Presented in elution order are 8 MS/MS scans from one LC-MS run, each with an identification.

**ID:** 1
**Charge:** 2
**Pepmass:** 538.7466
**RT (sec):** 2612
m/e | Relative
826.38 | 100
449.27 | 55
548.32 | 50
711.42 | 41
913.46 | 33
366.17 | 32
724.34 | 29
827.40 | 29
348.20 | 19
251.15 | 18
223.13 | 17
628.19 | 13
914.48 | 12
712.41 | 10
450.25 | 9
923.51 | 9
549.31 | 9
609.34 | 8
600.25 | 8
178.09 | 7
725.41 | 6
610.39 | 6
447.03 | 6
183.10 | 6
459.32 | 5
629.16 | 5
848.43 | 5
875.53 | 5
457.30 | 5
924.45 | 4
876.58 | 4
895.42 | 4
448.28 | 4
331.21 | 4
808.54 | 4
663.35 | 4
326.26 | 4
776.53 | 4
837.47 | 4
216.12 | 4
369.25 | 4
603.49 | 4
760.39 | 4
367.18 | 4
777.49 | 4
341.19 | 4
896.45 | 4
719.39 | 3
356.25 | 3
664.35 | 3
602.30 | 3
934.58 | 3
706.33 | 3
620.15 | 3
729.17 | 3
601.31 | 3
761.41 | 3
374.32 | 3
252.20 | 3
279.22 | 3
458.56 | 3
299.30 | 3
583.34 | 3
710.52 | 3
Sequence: YSDYVTNSK (0.99)
Fragment matches: 223.13: a2, 251.15: b2, 331.21: y3-NH3, 348.20: y3, 366.17: b3, 367.18: b3 isotope, 449.27: y4, 450.25: y4 isotope, 548.32: y5, 549.31: y5 isotope, 600.25: a5, 628.19: b5, 629.16: b5 isotope, 711.42: y6, 712.41: y6 isotope, 826.38: y7, 827.40: y7 isotope, 895.42: y8-H2O, 913.46: y8, 914.48: y8 isotope

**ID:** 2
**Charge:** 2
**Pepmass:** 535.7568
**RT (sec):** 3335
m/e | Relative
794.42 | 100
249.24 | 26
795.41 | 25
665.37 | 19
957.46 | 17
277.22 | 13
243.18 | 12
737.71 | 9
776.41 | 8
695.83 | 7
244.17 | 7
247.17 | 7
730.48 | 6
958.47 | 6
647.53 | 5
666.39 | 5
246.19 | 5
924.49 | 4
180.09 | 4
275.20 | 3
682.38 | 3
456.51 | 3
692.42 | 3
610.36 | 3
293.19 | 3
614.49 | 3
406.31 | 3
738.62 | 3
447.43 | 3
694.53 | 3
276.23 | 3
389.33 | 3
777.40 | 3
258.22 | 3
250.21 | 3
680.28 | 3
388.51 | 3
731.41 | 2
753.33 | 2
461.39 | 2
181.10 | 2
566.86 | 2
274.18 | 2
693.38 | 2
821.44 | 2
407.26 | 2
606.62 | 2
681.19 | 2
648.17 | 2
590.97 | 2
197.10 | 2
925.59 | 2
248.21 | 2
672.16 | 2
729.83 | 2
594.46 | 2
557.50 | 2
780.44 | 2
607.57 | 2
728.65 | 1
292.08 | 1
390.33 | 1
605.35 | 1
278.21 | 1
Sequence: LYEM[+15.9949]EIEK (0.99)
Fragment matches: 249.24: a2, 258.22: y2-H2O, 276.23: y2, 277.22: b2, 389.33: y3, 406.31: b3, 665.37: y5, 666.39: y5 isotope, 682.38: b5, 776.41: y6-H2O, 794.42: y6, 924.49: b7, 925.59: b7 isotope, 957.46: y7, 958.47: y7 isotope

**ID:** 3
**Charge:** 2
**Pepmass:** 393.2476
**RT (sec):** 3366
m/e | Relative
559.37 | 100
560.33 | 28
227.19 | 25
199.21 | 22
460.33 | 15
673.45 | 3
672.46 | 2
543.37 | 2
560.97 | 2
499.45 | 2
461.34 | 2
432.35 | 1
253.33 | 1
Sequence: IIVGEVR (0.98)
Fragment matches: 199.21: a2, 227.19: b2, 460.33: y4, 461.34: y4 isotope, 559.37: y5, 560.33: y5 isotope, 672.46: y6

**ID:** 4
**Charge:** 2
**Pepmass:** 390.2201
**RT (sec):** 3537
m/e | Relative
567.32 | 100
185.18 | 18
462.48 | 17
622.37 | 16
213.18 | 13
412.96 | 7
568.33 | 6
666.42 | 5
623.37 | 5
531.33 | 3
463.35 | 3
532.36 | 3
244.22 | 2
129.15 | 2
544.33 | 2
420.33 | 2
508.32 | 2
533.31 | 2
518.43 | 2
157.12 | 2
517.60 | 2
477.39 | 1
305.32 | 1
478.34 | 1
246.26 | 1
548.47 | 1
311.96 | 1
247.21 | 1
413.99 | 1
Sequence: LVFDGTK (0.99)
Fragment matches: 129.15: y1-H2O, 185.18: a2, 213.18: b2, 532.36: b5, 567.32: y5, 568.33: y5 isotope, 666.42: y6

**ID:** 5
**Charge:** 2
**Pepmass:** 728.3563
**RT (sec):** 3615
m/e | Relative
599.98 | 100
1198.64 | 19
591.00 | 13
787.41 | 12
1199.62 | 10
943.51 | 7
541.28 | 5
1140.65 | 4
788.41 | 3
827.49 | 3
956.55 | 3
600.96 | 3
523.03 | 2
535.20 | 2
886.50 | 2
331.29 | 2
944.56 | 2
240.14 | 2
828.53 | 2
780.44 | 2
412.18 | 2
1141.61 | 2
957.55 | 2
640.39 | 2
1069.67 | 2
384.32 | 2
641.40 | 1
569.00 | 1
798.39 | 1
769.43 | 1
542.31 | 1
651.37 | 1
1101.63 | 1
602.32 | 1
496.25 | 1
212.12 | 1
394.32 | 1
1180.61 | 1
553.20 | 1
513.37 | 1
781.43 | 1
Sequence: QEPGTGVEPTEVGR (0.99)
Fragment matches: 240.14: b2-H2O, 331.29: y3, 496.25: b5-NH3, 523.03: y10²⁺, 591.00: y12-H2O²⁺, 599.98: y12²⁺, 651.37: b7-H2O, 787.41: y7, 788.41: y7 isotope, 798.39: b8, 886.50: y8, 943.51: y9, 944.56: y9 isotope, 1198.64: y12, 1199.62: y12 isotope

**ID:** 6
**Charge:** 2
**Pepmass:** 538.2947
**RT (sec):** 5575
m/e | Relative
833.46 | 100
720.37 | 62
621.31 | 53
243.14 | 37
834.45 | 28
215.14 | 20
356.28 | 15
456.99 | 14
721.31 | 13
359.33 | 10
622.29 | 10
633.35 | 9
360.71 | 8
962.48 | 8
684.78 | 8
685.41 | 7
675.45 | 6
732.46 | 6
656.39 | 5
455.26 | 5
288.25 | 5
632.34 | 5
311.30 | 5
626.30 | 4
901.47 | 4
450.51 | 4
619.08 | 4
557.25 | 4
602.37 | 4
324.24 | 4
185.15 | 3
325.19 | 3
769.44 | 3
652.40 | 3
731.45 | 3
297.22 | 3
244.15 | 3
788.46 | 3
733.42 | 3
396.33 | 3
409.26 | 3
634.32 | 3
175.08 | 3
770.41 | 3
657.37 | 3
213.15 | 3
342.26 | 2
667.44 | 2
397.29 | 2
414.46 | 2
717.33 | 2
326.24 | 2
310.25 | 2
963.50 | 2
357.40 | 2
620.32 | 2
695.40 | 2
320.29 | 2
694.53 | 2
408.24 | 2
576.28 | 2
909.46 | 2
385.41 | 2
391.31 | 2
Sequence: IEIVM[+15.9949]DALR (0.99)
Fragment matches: 175.08: y1, 215.14: a2, 243.14: b2, 288.25: y2, 311.30: y5²⁺, 342.26: y3-NH3, 356.28: b3, 357.40: b3 isotope, 359.33: y3, 360.71: y6²⁺, 455.26: b4, 602.37: b5, 621.31: y5, 622.29: y5 isotope, 717.33: b6, 720.37: y6, 721.31: y6 isotope, 788.46: b7, 833.46: y7, 834.45: y7 isotope, 901.47: b8, 962.48: y8, 963.50: y8 isotope

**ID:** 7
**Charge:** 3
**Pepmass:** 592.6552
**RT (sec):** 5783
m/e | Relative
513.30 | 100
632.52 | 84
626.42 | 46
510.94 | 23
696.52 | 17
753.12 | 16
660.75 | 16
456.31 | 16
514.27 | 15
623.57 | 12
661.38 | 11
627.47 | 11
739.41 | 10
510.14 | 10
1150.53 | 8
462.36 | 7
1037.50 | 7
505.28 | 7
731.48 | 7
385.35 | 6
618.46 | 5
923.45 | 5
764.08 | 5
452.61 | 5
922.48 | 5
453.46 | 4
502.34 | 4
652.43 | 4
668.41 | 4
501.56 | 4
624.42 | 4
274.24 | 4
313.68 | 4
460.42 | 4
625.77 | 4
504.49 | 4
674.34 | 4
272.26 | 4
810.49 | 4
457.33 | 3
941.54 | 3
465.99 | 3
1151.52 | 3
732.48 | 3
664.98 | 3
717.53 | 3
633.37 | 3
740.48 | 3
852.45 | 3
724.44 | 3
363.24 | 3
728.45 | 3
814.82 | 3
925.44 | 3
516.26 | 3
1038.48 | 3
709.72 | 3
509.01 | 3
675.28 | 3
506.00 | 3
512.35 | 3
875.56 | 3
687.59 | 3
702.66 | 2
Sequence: NPQHPYTQALIGAIPR (0.90)
Fragment matches: 272.26: y2, 385.35: y3, 456.31: y4, 457.33: y4 isotope, 510.14: b9-H2O²⁺, 513.30: y5, 514.27: y5 isotope, 623.57: b11-H2O²⁺, 626.42: y6, 627.47: y6 isotope, 632.52: b11²⁺, 660.75: b12²⁺, 696.52: b13²⁺, 739.41: y7, 740.48: y7 isotope, 753.12: b14²⁺, 810.49: y8, 1037.50: b9, 1038.48: b9 isotope, 1150.53: b10, 1151.52: b10 isotope

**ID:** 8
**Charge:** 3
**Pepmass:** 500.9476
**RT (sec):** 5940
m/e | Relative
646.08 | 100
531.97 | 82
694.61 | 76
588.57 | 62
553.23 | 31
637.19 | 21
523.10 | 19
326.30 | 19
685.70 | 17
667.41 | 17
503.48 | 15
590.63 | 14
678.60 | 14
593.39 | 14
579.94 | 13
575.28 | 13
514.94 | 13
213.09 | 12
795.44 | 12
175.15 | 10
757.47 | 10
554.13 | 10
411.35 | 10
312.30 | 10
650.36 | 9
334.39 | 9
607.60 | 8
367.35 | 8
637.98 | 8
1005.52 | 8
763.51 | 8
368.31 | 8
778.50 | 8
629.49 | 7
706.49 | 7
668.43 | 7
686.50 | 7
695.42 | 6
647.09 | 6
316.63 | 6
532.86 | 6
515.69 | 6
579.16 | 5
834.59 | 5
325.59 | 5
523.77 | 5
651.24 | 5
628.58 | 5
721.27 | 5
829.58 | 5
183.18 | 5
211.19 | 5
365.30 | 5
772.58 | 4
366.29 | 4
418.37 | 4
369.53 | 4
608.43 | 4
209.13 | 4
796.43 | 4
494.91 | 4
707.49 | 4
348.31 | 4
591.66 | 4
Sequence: LPDLGPIGANGLAHR (0.99)
Fragment matches: 175.15: y1, 183.18: a2, 211.19: b2, 312.30: y2, 326.30: b3, 334.39: y6²⁺, 365.30: y3-H2O, 411.35: a4, 503.48: y10²⁺ or b11²⁺, 531.97: y11²⁺, 553.23: y5, 554.13: y5 isotope, 575.28: b6-H2O, 588.57: y12²⁺, 593.39: b6, 646.08: y13²⁺, 650.36: y6-NH3, 667.41: y6, 668.43: y6 isotope, 694.61: y14²⁺, 706.49: b7, 707.49: b7 isotope, 763.51: b8, 795.44: y8, 796.43: y8 isotope, 834.59: b9

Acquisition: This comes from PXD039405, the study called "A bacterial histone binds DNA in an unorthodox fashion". Experimental condition: organism: Bdellovibrio bacteriovorus; material: cells; extract: sucrose gradient top fraction (soluble cytosolic proteins); method: LTQ Orbitrap Velos, CID, 120 min stepped gradient. The protease used was trypsin. Fragmentation was done with CID. Fragment m/z values are accurate only to about 0.5.